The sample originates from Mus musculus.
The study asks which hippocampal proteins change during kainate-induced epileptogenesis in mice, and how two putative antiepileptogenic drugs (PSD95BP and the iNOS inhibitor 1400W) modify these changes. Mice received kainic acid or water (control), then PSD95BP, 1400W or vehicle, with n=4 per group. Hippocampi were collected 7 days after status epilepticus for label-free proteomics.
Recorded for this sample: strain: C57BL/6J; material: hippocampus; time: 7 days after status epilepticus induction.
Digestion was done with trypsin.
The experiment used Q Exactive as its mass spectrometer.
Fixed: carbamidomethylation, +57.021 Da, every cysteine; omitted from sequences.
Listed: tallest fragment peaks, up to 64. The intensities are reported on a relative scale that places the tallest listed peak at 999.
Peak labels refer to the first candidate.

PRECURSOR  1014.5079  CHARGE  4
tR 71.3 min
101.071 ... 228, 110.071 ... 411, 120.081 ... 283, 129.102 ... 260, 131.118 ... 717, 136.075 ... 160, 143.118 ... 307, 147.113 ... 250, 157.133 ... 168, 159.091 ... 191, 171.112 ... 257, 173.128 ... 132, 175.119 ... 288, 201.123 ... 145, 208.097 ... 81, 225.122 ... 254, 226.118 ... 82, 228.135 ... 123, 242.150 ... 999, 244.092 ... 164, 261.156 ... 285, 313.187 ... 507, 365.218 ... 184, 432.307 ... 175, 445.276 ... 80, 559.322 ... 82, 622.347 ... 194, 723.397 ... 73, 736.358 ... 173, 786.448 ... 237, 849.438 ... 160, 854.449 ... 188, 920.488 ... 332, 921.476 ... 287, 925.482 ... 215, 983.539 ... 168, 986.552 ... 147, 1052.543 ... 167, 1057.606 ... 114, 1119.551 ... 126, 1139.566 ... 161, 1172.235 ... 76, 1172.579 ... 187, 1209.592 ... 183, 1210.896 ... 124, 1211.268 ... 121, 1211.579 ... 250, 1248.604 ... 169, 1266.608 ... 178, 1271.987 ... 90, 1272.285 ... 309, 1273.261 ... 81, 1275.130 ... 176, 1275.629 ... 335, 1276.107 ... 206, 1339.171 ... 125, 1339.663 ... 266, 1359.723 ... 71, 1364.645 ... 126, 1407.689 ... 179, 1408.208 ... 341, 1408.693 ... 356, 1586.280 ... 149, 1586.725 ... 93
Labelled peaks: 175.12 is y1 +R; 854.45 is y6; 925.48 is y7 +A; 1364.65 is y11; 1209.59 is y19^2; 1275.13 is y20^2 +M; 1339.17 is y21^2 +K; 1407.69 is y22^2 +H; 1119.55 is y26^3; 1172.24 is y28^3 +TG; 242.15 is b2 +LQ; 313.19 is b3 +A; 1266.61 is y20-17^2; 225.12 is b2-17; 101.07 is Imm-Q; 110.07 is Imm-H; 120.08 is Imm-F; 136.08 is Imm-Y; 159.09 is Imm-W; 1172.58 is y28^3 iso1; 1275.63 is y20^2 iso1; 1339.66 is y21^2 iso1
First choice: LQALDTGWNELHKMWENRQNLLSQSHAYQQFLR, probable
Elemental formula: C180H272N54O52S
Share of listed intensity explained: 41%
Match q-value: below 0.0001
From protein: Spectrin beta chain, non-erythrocytic 1 (Sptbn1, Q62261)
Position in protein: 1144-1176
Measured neutral mass: 4054.002 Da
Likely also present: TVPPAVTGVTFLSGGQSEEEASINLNAINK/3 at m/z 1015.19, with 147.11 is y1; 201.12 is b2; 261.16 is y2; 445.28 is y4; 559.32 is y5; 723.40 is b8; 786.45 is y7